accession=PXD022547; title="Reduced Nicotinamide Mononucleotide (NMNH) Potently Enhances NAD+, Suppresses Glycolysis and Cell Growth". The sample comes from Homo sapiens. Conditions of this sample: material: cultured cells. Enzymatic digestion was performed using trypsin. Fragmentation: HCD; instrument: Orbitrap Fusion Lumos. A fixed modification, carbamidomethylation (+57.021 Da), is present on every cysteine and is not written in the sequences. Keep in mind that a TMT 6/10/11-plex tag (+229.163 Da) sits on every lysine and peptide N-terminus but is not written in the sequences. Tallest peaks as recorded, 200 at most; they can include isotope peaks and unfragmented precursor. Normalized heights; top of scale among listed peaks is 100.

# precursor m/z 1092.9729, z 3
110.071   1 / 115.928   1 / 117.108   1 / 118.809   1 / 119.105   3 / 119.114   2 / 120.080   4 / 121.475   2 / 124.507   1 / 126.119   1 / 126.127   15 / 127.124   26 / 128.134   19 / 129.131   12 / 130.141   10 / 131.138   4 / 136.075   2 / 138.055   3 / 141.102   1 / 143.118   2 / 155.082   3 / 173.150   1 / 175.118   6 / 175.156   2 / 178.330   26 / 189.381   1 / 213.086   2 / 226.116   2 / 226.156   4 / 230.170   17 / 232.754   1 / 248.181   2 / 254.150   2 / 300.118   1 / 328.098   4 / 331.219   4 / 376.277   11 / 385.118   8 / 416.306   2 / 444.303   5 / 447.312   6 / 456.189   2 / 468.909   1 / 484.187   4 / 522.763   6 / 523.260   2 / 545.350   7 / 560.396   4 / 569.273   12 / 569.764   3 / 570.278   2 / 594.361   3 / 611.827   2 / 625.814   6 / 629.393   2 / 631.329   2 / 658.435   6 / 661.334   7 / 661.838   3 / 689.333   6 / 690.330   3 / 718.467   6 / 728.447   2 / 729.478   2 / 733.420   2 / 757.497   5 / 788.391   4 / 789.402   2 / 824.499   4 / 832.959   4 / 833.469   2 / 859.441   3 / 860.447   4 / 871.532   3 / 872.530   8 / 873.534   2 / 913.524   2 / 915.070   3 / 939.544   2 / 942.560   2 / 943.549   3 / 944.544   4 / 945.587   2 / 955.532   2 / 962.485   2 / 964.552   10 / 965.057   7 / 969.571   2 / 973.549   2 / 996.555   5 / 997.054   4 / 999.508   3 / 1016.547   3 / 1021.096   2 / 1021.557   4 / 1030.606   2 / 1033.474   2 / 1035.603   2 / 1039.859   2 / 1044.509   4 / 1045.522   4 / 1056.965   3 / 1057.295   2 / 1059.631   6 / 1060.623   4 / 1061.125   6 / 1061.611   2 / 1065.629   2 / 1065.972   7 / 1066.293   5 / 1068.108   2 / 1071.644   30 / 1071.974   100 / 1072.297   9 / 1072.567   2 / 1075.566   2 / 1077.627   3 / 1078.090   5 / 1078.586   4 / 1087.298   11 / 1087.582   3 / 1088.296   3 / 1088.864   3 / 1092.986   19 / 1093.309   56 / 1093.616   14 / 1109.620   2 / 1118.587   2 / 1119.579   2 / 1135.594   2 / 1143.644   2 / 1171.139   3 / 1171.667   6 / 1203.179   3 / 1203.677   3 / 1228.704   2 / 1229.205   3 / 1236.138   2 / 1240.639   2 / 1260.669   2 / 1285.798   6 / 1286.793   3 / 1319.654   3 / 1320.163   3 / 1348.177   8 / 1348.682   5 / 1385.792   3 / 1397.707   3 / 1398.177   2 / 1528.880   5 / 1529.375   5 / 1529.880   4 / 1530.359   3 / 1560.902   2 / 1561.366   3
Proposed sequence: TLTIVDTGIGM[+15.9949]TKADLINNLGTIAK (tentative, 50%); TLTLVDTGIGM[+15.9949]TKADLINNLGTIAK (tentative, 50%)
The I/L forms fit the peaks equally well.
Observed mass: 3275.897 Da
Assignments (top candidate):
p-CH4SO³⁺ M+1: 1071.974
p-CH4SO³⁺: 1071.644
tag reporter: 127.124
tag reporter: 128.134
tag ion: 230.170
tag reporter: 126.127
tag reporter: 129.131
y1: 376.277
p-NH3³⁺: 1087.298
tag reporter: 130.141
b6: 872.530
b3: 545.350
y8: 1059.631
y2: 447.312
b4: 658.435
y10: 1285.798
y5: 718.467
b15²⁺: 996.555
b5: 757.497
b2: 444.303
b1: 331.219
tag reporter: 131.138
y3: 560.396
b15²⁺ M+1: 997.054
y10 M+1: 1286.793
y19²⁺ M+1: 1203.677
y19²⁺: 1203.179
y13²⁺: 915.070
b6 M+1: 873.534
b8: 1030.606
y7: 945.587
a2: 416.306
tag reporter: 126.119